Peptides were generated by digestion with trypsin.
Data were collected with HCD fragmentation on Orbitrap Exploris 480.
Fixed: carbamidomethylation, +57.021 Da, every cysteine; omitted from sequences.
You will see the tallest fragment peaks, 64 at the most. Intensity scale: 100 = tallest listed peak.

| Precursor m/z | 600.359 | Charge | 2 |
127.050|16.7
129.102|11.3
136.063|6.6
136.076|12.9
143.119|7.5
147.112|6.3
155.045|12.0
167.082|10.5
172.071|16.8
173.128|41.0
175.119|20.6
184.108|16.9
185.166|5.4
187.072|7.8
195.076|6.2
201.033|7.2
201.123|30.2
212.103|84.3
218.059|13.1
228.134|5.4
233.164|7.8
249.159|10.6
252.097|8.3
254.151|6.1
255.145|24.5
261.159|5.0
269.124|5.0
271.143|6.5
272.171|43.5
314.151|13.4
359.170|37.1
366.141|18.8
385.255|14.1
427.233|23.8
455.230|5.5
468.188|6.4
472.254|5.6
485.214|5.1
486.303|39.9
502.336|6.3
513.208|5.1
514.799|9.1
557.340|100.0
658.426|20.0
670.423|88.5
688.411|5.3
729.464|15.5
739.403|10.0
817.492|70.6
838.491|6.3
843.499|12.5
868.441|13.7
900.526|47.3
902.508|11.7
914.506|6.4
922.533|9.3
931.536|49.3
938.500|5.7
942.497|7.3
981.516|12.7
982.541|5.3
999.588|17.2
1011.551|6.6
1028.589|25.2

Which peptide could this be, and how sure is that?
SLVGNAGVLLTR
Posterior probability: 0.99

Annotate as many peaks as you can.
173.13: a2+
175.12: y1+
201.12: b2+
502.34: y4+
658.43: y6+
729.46: y7+
843.50: y8+
900.53: y9+
999.59: y10+

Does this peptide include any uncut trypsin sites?
Missed sites: 0.

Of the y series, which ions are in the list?
y1, y4, y6, y7, y8, y9 and y10.

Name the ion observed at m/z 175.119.
Identity of m/z 175.119: y1+ - the last residue (R), charge 1+.

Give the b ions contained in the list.
b2.